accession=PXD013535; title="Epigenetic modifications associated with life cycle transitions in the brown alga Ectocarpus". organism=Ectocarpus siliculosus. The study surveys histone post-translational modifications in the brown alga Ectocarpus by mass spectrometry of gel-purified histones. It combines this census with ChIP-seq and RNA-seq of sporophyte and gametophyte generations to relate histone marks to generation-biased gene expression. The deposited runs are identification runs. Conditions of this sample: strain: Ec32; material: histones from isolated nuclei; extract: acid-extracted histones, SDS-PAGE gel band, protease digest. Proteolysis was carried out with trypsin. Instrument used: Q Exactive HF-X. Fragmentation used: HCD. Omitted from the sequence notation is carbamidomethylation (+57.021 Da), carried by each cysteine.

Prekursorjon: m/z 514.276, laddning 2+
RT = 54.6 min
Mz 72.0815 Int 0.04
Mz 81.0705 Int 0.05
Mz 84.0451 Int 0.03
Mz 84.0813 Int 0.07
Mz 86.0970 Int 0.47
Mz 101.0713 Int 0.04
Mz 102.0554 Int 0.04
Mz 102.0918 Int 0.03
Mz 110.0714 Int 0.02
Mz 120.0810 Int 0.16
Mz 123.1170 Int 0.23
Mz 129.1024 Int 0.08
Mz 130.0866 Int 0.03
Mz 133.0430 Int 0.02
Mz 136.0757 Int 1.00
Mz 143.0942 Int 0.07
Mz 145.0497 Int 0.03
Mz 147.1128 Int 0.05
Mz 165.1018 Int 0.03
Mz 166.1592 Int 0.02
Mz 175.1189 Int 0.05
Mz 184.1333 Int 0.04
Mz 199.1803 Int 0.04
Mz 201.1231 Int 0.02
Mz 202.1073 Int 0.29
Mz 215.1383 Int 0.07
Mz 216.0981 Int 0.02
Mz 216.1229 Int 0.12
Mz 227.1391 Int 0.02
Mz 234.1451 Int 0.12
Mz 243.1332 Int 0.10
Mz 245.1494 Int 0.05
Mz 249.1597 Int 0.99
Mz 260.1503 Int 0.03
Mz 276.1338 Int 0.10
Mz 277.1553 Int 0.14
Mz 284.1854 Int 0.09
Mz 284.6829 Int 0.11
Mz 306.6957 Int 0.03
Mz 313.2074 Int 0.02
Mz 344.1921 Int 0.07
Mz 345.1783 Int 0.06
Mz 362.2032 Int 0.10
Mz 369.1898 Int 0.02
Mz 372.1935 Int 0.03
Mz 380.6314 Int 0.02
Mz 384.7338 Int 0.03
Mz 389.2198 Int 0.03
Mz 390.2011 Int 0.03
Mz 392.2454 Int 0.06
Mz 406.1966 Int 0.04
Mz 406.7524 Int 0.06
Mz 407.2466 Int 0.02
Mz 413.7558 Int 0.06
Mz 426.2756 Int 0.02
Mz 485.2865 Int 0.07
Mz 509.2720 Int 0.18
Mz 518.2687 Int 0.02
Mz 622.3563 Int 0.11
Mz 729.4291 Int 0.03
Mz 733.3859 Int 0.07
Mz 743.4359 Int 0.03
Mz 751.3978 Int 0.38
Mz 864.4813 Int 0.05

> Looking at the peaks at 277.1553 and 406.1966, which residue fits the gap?
A residue mass of 129.0426, that of glutamate (E), matches the observed gap of 129.0413.

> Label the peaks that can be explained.
m/z 84.05: E-H2O immonium
m/z 84.08: K-NH3 immonium
m/z 86.10: L/I immonium
m/z 101.07: Q immonium
m/z 102.06: E immonium
m/z 120.08: F immonium
m/z 129.10: y1-H2O+
m/z 130.09: y1-NH3+
m/z 136.08: Y immonium
m/z 147.11: y1+
m/z 215.14: int IE-CO
m/z 216.10: int QS
m/z 234.15: y2+
m/z 243.13: int IE
m/z 249.16: a2+
m/z 276.13: int FQ
m/z 277.16: b2+
m/z 344.19: y3-H2O+
m/z 345.18: y3-NH3+
m/z 362.20: y3+
m/z 372.19: int EIF-H2O
m/z 389.22: int IFQ
m/z 390.20: int EIF
m/z 406.20: b3+
m/z 509.27: y4+
m/z 622.36: y5+
m/z 733.39: y6-H2O+
m/z 751.40: y6+
m/z 864.48: y7+

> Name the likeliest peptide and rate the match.
YIEIFQSK (confidence 99%)

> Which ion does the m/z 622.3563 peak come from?
The peak at m/z 622.3563 belongs to y5+, i.e. the last 5 residues (IFQSK), charge 1+.

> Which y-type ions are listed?
y1, y2, y3, y4, y5, y6 and y7.